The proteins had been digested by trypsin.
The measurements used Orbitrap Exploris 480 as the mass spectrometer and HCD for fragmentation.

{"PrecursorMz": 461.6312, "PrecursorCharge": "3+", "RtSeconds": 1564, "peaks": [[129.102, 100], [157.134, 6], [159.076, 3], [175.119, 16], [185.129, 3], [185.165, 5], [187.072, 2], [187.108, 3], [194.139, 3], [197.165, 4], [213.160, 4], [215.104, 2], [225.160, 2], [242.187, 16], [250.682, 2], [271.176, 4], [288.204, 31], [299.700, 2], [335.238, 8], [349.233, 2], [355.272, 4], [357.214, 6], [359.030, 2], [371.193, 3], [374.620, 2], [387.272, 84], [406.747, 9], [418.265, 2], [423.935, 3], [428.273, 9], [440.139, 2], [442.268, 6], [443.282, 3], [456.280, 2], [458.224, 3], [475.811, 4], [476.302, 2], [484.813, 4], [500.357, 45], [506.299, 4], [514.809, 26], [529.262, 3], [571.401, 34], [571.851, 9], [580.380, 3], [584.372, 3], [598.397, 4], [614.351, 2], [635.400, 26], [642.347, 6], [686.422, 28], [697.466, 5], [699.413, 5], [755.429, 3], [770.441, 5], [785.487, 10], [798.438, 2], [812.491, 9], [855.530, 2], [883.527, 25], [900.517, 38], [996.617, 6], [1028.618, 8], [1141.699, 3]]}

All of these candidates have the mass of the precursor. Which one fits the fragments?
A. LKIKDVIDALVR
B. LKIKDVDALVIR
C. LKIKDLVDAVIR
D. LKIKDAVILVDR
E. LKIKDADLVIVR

Answer: B

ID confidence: secure, 99%
Identified fragments: 175.119: y1; 288.204: y2; 387.272: y3; 194.139: y3(2+); 500.357: y4; 250.682: y4(2+); 571.401: y5; 686.422: y6; 785.487: y7; 900.517: y8; 1028.618: y9; 514.809: y9(2+); 1141.699: y10; 635.400: y11(2+); 423.935: y11(3+); 242.187: b2; 355.272: b3; 598.397: b5; 299.700: b5(2+); 697.466: b6; 349.233: b6(2+); 812.491: b7; 406.747: b7(2+); 883.527: b8; 442.268: b8(2+); 996.617: b9; 271.176: y2-NH3; 506.299: y9-NH3(2+); 225.160: b2-NH3; 580.380: b5-H2O; 855.530: a8; 157.134: int(AL-CO); 159.076: int(DA-CO); 185.129: int(AL); 185.165: int(LV-CO); 187.072: int(DA); 187.108: int(DV-CO); 213.160: int(LV); 215.104: int(DV); 357.214: int(IKD); 456.280: int(IKDV); 458.224: int(KDVD)